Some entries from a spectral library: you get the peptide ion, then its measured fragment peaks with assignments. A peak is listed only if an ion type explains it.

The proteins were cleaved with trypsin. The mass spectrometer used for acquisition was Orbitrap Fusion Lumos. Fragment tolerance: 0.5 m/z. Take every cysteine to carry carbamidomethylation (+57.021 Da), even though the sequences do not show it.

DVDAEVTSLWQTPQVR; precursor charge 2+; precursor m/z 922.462
175.1 (429) <y1+>
187.1 (552) <a2+>
215.2 (500) <b2+>
330.2 (1304) <b3+>
401.2 (1309) <b4+>
482.3 (675) <y4-NH3+>
499.3 (3879) <y4+>
502.3 (464) <a5+>
512.3 (668) <b5-H2O+>
514.3 (264) <y8++>
530.2 (2423) <b5+>
600.4 (2295) <y5+>
629.4 (1199) <b6+>
710.4 (543) <y6-H2O+>
712.4 (853) <b7-H2O+>
728.4 (2820) <y6+>
730.3 (544) <b7+>
799.4 (528) <b8-H2O+>
896.5 (555) <y7-H2O+>
914.5 (8477) <y7+>
1010.7 (262) <y8-NH3+>
1027.6 (2932) <y8+>
1097.7 (413) <y9-NH3+>
1114.6 (5337) <y9+>
1197.8 (829) <y10-H2O+>
1215.7 (10000) <y10+>
1296.8 (406) <y11-H2O+>
1314.8 (4531) <y11+>
1443.8 (2118) <y12+>
1514.9 (521) <y13+>
1630.0 (446) <y14+>
ID confidence: 99%

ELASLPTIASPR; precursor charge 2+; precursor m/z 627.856
215.2 (549) <a2+>
243.1 (499) <b2+>
272.2 (225) <y2+>
359.3 (233) <y3+>
371.3 (699) <y7++>
383.2 (515) <b4-H2O+>
401.1 (281) <b4+>
430.3 (239) <y4+>
486.2 (220) <a5+>
496.4 (435) <b5-H2O+>
543.4 (252) <y5+>
644.6 (317) <y6+>
723.5 (257) <y7-H2O+>
741.4 (10000) <y7+>
854.5 (871) <y8+>
941.6 (1416) <y9+>
994.6 (324) <y10-H2O+>
1012.6 (2301) <y10+>
ID confidence: 99%

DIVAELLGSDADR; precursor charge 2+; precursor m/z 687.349
201.2 (1569) <a2+>
229.2 (1936) <b2+>
300.2 (945) <a3+>
328.2 (2612) <b3+>
361.2 (1327) <y3+>
399.2 (970) <b4+>
528.2 (3291) <b5+>
563.2 (1505) <y5+>
620.3 (10000) <y6+>
641.3 (3384) <b6+>
642.4 (1296) <b6+ iso1>
733.4 (6641) <y7+>
846.4 (4324) <y8+>
975.5 (4426) <y9+>
1046.5 (6353) <y10+>
1145.7 (2578) <y11+>
ID confidence: 99%

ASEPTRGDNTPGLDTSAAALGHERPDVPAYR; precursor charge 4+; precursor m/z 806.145
270.2 (536) <b3-H2O+>
506.4 (567) <y4+>
592.4 (482) <b12++>
605.4 (2351) <y5+>
620.5 (572) <y10++>
649.1 (2507) <b13++ or y11++>
705.6 (1614) <y12++>
731.9 (4033) <y21+++>
741.2 (3938) <y13++>
776.7 (5352) <y14++>
812.2 (5479) <y15++>
817.5 (1007) <y7+>
855.7 (6704) <y16++>
871.6 (559) <b18++>
906.2 (7954) <y17++>
928.4 (1647) <b9+>
963.7 (10000) <y18++ or b20++>
973.4 (1350) <y8+>
979.3 (5435) <y28+++>
1001.5 (2186) <a10+>
1011.5 (1642) <b10-H2O+>
1022.1 (1340) <y29+++>
1029.5 (6880) <b10+>
1039.8 (884) <y20-H2O++>
1048.8 (4980) <y20++>
1088.3 (1383) <y21-H2O++>
1097.4 (7246) <y21++>
1183.6 (2426) <b12+>
1296.7 (958) <y11+ or b13+>
1411.7 (726) <b14+>
ID confidence: 99%

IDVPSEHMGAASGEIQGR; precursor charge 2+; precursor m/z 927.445
229.3 (547) <b2+>
328.3 (255) <b3+>
360.3 (310) <y3+>
607.4 (1793) <y12++>
659.4 (646) <y6+>
672.0 (463) <y13++>
715.5 (613) <y14++>
746.4 (1721) <y7+>
750.4 (475) <a7+>
755.1 (1208) <y15-H2O++>
764.1 (10000) <y15++>
778.4 (1261) <b7+>
813.7 (5591) <y16++>
817.4 (2188) <y8+>
871.1 (604) <y17++>
881.5 (388) <a8+>
888.5 (1416) <y9+>
909.5 (1036) <b8+>
918.7 (807) <prec-H2O++>
945.5 (7974) <y10+>
966.4 (438) <b9+>
1037.6 (438) <b10+>
1058.6 (203) <y11-H2O+>
1076.6 (6650) <y11+>
1108.5 (296) <b11+>
1213.7 (4102) <y12+>
1324.8 (204) <y13-H2O+>
1342.7 (814) <y13+>
1381.7 (477) <b14+>
1411.7 (278) <y14-H2O+>
1429.7 (2076) <y14+>
1494.8 (265) <b15+>
1508.8 (428) <y15-H2O+>
1526.8 (4329) <y15+>
ID confidence: 99%